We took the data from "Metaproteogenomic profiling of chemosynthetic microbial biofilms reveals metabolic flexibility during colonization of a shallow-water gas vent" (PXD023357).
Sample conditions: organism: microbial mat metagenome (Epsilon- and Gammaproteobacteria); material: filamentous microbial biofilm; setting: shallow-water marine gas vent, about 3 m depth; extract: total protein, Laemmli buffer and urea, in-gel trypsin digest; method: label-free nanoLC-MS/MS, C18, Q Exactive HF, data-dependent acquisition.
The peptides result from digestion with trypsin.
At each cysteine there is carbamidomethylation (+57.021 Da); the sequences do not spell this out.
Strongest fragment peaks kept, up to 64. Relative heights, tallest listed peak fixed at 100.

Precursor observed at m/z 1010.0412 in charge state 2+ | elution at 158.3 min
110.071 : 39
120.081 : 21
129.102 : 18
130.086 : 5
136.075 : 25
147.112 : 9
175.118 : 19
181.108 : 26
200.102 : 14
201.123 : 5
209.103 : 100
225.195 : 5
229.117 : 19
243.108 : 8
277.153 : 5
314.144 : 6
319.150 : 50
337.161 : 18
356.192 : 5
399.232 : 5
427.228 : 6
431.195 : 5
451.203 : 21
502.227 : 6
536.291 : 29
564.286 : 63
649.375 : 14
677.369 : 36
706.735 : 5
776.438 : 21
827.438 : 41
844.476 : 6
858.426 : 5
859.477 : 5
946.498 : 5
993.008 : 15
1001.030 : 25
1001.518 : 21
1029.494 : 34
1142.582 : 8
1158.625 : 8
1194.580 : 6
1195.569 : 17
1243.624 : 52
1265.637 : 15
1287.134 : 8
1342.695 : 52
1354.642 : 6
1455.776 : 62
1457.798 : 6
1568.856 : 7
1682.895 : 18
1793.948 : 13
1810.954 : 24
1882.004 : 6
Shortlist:
- HAQNIIVTISDYFLTQR (confidence 99%)
Modifications: none
Formula: C91H143N25O27
Calculated monoisotopic mass: 2018.0585 Da
Explained intensity: 84%
Bond coverage: 11 of 16
Measured neutral mass: 2018.068 Da
Peak labels:
ion	m/z
H immonium	110.07
F immonium	120.08
Y immonium	136.08
y1+	175.12
a2+	181.11
int. AQ	200.10
int. VT	201.12
b2+	209.10
int. QN	243.11
int. AQN	314.14
b3-H2O+	319.15
b3+	337.16
int. QNI	356.19
int. AQNI	427.23
b4+	451.20
a5+	536.29
b5+	564.29
a6+	649.38
b6+	677.37
b7+	776.44
y6+	827.44
b8-H2O+	859.48
parent-H2O++	1001.03
parent-NH3++	1001.52
y8+	1029.49
y9+	1142.58
y10+	1243.62
y11+	1342.70
y12+	1455.78
y13+	1568.86
y14+	1682.90
y15-NH3+	1793.95
y15+	1810.95
y16+	1882.00